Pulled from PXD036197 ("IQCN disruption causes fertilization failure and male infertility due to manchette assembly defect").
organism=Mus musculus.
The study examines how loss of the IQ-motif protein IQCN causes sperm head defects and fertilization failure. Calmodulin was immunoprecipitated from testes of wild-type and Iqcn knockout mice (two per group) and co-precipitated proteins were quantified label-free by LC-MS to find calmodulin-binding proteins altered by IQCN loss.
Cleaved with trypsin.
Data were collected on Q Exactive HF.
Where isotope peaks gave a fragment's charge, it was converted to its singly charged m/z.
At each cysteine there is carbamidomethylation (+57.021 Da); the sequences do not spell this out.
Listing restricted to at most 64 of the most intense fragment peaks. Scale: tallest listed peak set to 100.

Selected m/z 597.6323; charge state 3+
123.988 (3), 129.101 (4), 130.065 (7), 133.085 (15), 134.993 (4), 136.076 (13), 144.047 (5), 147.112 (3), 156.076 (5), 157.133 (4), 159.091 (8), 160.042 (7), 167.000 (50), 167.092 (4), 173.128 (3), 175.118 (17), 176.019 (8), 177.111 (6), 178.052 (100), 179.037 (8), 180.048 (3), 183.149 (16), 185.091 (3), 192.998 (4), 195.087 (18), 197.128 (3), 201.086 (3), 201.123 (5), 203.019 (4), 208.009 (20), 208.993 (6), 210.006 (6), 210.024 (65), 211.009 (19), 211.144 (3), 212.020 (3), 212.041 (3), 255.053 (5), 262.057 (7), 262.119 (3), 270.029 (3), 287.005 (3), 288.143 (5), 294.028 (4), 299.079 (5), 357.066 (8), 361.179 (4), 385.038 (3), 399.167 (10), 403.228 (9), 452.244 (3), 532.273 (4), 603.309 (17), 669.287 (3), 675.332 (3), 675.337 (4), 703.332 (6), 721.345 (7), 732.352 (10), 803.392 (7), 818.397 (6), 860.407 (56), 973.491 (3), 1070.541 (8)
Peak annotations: y1 (175.118), y3 (403.228), y4 (532.273), y5 (603.309), y6 (732.352), y7 (803.392), y8 (860.407), y9 (973.491), y10 (1070.541), b2 (195.087), b6 (721.345), b6^2 (361.179), b7 (818.397), b6-H2O (703.332), a2 (167.092), internal PWD (399.167), immonium W (159.091)
Top hit: GHKPWDPIGAEAELDR
Chance of being right: 99%
PTMs: none | Chemical formula: C79H119N23O25 | Monoisotopic mass: 1789.8747 Da | Mass error: +0.2 ppm | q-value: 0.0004 | Protein match: IQ domain-containing protein N (Iqcn, A0A1D5RMD1) | Protein positions: 1156-1171 | Order not fixed by the main ion series: G1-H2, K3-D6, L14-D15